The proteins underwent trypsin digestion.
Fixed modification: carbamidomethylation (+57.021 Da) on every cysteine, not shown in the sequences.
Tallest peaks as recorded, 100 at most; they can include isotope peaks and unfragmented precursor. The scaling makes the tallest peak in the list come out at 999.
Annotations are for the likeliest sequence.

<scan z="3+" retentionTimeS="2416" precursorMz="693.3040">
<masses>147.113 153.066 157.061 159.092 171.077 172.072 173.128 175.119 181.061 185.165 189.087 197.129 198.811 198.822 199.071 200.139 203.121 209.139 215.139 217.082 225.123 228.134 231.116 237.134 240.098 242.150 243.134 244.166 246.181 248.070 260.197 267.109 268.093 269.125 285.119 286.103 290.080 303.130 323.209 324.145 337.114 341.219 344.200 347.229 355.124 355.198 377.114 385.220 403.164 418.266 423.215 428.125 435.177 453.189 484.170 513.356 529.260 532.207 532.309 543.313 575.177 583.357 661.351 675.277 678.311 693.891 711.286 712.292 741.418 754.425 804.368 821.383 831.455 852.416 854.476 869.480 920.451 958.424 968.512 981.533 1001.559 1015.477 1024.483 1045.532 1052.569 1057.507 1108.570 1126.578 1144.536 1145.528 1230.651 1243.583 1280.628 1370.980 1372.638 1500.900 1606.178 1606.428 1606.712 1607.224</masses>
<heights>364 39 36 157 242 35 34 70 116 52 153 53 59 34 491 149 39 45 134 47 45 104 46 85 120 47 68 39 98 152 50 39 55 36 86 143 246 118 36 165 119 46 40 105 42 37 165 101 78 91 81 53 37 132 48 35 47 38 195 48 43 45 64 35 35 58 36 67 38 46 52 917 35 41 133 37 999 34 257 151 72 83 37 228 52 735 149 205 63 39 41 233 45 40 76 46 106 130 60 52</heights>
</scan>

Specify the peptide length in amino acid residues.
17 amino acid residues.

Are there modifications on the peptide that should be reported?
No, none.

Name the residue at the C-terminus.
Lysine (K).

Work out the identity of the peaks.
y1 (147.113), y2 (246.181), y3 (347.229), y5 (532.309), y6 (661.351), y7 (821.383), y8 (920.451), y9 (1057.507), y9^2 (529.260), y10 (1243.583), y11 (1372.638), b2 (217.082), y11-NH3^2 (678.311), b2-H2O (199.071), b3-H2O (286.103), b5-H2O (575.177), a2 (189.087), int. HV-CO (209.139), int. EI-CO (215.139), int. EI-H2O (225.123), int. HV (237.134), int. EI (243.134), int. SC (248.070), int. CE (290.080), int. WH (324.145), int. SCE (377.114), int. CEI (403.164), int. WHV (423.215), int. EWH-H2O (435.177), int. EWH (453.189), int. CEIE (532.207), imm(W) (159.092)

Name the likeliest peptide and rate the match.
ESSCEIEWHVCEGQTVK (confidence 99%)